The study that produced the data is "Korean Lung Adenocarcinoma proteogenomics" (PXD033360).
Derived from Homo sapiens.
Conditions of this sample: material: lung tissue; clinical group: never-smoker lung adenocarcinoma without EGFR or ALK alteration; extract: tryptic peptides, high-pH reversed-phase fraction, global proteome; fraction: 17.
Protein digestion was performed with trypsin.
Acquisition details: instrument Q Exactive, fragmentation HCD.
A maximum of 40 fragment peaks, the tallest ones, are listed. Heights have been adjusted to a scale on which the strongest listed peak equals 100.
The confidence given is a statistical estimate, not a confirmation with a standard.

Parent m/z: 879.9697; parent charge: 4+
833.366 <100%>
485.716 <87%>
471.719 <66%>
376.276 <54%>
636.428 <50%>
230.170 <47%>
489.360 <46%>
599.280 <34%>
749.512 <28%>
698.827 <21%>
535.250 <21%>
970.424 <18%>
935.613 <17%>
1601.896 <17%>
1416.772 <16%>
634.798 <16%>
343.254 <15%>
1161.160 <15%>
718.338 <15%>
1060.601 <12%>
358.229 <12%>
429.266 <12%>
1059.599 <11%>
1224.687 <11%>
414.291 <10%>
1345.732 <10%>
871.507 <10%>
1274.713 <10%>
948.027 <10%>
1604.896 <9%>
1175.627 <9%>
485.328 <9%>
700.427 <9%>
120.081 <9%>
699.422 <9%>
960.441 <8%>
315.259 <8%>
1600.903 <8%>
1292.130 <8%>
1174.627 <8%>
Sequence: (tmt)-QAC(cam)EDHVQAQILPFREDSLDSVLFLK(tmt)
ID confidence: 0.99
Modifications: a TMT 6/10/11-plex tag on the N-terminus, carbamidomethylation on C3 and a TMT 6/10/11-plex tag on K26
Molecular formula: C151[13C]8H252N38[15N]2O47S
Error: +0.2 ppm
Cleavages seen: 15 of 25
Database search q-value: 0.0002
Protein: Cullin-4A (CUL4A, Q13619)
Residues: 108-133
Organism: Homo sapiens
Order not fixed by the main ion series: C3-E4, P13-D20, S21-V22
Ions assigned:
376.276 → y1
489.360 → y2
636.428 → y3
749.512 → y4
935.613 → y6
948.027 → y14^2
1224.687 → y19^2
358.229 → b1
429.266 → b2
718.338 → b4
833.366 → b5
970.424 → b6
485.716 → b6^2
535.250 → b7^2
599.280 → b8^2
634.798 → b9^2
698.827 → b10^2
120.081 → imm F
230.170 → whole tag